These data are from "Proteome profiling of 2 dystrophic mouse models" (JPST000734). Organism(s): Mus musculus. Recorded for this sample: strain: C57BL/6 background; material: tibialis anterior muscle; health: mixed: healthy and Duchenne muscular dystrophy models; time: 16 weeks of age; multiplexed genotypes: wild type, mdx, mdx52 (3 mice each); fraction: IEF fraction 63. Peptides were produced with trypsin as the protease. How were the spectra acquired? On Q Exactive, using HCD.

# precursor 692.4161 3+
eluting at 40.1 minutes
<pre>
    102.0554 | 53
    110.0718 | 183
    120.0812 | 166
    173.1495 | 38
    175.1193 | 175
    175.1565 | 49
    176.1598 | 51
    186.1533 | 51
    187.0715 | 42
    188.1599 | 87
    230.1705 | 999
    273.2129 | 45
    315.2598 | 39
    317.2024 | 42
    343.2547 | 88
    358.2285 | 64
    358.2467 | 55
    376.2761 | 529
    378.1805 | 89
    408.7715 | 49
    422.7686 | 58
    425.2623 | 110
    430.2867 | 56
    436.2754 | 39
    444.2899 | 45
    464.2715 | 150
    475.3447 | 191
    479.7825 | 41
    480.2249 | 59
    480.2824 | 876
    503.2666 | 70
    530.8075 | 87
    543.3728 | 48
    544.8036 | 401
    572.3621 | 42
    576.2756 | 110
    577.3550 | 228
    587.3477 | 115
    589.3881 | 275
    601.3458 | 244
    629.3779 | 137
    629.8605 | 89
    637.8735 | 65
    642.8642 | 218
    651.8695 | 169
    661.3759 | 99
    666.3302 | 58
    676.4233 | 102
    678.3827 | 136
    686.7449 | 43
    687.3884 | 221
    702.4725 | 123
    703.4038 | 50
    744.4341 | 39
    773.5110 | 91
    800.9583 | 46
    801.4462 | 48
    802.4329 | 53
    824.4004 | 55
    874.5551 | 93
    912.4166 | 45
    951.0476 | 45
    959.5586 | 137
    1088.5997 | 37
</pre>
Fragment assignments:
y1+ 376.2761
y2+ 475.3447
y3+ 589.3881
y4+ 702.4725
y5+ 773.5110
y6+ 874.5551
b1+ 358.2285
b2++ 358.2467
b3++ 422.7686
b4+ 959.5586
b4++ 480.2824
b5+ 1088.5997
b5++ 544.8036
b6++ 601.3458
b7++ 651.8695
b8++ 687.3884
b10++ 800.9583
y3-NH3+ 572.3621
b7-H2O++ 642.8642
b8-H2O++ 678.3827
p-NH3+++ 686.7449
Imm-E 102.0554
intact tag 230.1705
Rank 1: (+229.16)-QK(+229.16)EDELTALNVK(+229.16) (confident)
Mods: a TMT 6/10/11-plex tag on the N-terminus, a TMT 6/10/11-plex tag on K2 and a TMT 6/10/11-plex tag on K12
Calculated mass: 2074.2243 Da
Precursor error: +1.1 ppm
Explained intensity: 61%
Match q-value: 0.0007
Source protein: Mediator of RNA polymerase II transcription subunit 12 (Med12, A2AGH6)
Organism: Mus musculus
Precursor neutral mass: 2074.226 Da